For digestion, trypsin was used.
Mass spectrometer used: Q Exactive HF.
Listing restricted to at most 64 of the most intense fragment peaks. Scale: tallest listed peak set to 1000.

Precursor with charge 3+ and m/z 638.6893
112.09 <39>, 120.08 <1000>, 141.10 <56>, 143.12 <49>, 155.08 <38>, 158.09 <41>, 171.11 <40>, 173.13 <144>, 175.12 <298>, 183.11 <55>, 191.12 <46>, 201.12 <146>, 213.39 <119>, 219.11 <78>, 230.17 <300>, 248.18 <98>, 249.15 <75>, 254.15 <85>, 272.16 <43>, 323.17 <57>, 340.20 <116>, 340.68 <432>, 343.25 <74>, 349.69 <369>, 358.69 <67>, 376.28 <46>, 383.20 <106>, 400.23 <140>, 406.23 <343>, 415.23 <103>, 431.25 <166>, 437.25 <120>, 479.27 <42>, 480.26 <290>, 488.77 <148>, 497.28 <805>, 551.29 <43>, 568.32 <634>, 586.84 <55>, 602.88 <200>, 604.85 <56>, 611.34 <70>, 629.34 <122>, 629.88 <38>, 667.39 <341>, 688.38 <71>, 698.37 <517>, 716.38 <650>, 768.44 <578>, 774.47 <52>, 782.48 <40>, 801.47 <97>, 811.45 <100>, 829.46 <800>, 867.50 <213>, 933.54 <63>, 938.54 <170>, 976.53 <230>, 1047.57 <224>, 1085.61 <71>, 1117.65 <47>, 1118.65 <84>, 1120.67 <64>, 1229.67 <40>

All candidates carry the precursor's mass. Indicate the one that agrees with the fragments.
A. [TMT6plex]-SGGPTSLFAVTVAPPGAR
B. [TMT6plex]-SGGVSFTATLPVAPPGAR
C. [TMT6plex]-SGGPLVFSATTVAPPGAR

A: [TMT6plex]-SGGPTSLFAVTVAPPGAR.

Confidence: 0.99
Peak labels:
y1	175.12
y4	400.23
y5	497.28
y5^2	249.15
y6	568.32
y7	667.39
y8	768.44
y9	867.50
y10	938.54
y11	1085.61
b3	431.25
b5	629.34
b6	716.38
b7	829.46
b8	976.53
b9	1047.57
y1-NH3	158.09
y4-NH3	383.20
y5-NH3	480.26
y6-NH3	551.29
b5-H2O	611.34
b6-H2O	698.37
b7-H2O	811.45
b11-H2O	1229.67
a6	688.38
a7	801.47
internal AV-CO	143.12
internal GP	155.08
internal AV	171.11
internal SL-CO	173.13
internal SL-H2O	183.11
internal FA-CO	191.12
internal SL	201.12
internal FA	219.11
internal AVT-H2O	254.15
internal AVT	272.16
internal APPG	323.17
imm(R-NH3)	112.09
imm(F)	120.08
whole tag	230.17